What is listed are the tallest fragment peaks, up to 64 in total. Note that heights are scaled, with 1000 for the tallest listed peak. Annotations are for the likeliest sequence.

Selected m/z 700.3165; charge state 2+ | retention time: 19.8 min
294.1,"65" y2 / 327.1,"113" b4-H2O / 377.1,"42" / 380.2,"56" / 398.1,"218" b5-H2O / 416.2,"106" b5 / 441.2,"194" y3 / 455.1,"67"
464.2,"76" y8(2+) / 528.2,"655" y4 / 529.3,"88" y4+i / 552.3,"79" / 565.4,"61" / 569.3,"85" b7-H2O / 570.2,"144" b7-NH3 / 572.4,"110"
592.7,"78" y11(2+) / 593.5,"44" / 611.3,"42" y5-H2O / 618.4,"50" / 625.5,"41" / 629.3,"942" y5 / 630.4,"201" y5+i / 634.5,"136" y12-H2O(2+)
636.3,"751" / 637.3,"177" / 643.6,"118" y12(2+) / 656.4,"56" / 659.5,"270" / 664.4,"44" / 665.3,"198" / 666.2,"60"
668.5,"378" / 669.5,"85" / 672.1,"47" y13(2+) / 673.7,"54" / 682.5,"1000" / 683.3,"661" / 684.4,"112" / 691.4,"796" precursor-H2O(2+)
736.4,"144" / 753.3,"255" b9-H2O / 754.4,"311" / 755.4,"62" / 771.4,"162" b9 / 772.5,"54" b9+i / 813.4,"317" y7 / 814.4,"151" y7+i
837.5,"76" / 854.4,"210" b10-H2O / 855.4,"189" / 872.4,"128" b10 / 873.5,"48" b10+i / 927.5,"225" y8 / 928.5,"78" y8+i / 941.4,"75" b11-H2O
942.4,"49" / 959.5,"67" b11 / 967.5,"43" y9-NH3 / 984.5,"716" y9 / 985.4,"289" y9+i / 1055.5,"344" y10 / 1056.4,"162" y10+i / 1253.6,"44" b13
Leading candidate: GGTEAGNLATSM[Oxidation]M[Oxidation]K (prob. 99%)
PTMs: oxidation on M12 and oxidation on M13
Elemental formula: C54H94N16O23S2
Calculated monoisotopic mass: 1398.6119 Da
Intensity explained: 59%
Bond coverage: 12 of 13
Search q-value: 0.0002
From protein: ABC transporter ATP-binding/permease protein Rv1747 (Rv1747, O65934)
Protein positions: 201-214
Species: Mycobacterium tuberculosis
Precursor neutral mass: 1398.618 Da
Residues whose order the peaks leave open: L8-A9

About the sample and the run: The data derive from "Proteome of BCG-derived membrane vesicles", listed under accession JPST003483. Sample organism: Mycobacterium tuberculosis variant bovis BCG. Conditions of this sample: strain: BCG; material: membrane vesicles; extract: SDS-PAGE in-gel tryptic digest. The protease here was trypsin. These spectra were measured on LTQ Orbitrap Velos Pro. Fragment masses are of low resolution, good to about 0.5 m/z.